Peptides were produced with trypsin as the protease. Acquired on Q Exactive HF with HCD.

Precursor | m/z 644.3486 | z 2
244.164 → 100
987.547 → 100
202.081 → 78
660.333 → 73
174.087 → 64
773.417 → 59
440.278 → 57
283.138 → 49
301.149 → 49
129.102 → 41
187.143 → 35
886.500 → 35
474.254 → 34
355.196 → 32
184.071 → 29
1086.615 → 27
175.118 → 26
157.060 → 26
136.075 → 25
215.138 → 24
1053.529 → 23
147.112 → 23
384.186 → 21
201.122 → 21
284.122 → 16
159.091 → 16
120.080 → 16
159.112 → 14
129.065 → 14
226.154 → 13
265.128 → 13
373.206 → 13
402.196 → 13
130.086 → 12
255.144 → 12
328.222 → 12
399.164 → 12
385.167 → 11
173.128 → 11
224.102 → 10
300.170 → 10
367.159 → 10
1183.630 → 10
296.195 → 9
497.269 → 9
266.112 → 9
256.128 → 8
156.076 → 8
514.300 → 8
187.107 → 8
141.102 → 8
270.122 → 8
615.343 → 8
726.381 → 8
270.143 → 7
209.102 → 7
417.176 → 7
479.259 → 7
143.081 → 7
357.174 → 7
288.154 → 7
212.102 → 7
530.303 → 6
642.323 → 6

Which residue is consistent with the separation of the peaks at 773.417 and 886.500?
The step is 113.083; leucine or isoleucine (L/I) has residue mass 113.084 and matches it.

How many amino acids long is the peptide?
11 residues long.

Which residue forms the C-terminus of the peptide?
K = lysine.

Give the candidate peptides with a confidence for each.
{"NSVTLIWTEPK": "99%"}

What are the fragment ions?
147.112 [y1]; 244.164 [y2]; 373.206 [y3]; 474.254 [y4]; 660.333 [y5]; 773.417 [y6]; 886.500 [y7]; 987.547 [y8]; 1086.615 [y9]; 202.081 [b2]; 301.149 [b3]; 402.196 [b4]; 129.102 [y1-18]; 130.086 [y1-17]; 226.154 [y2-18]; 355.196 [y3-18]; 642.323 [y5-18]; 184.071 [b2-18]; 283.138 [b3-18]; 284.122 [b3-17]; 384.186 [b4-18]; 385.167 [b4-17]; 497.269 [b5-18]; 174.087 [a2]; 159.112 [SV-28 internal]; 173.128 [VT-28 internal]; 187.107 [SV internal]; 187.143 [TL-28 internal]; 201.122 [VT internal]; 215.138 [TL internal]; 270.143 [SVT-18 internal]; 288.154 [SVT internal]; 300.170 [IW internal]; 328.222 [TLI internal]; 399.164 [WTE-18 internal]; 417.176 [WTE internal]; 514.300 [TLIW internal]; 159.091 [imm W]

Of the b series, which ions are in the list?
b2, b3 and b4.

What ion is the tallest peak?
The signal at m/z 244.164 corresponds to y2, namely the last 2 residues (PK), charge 1+.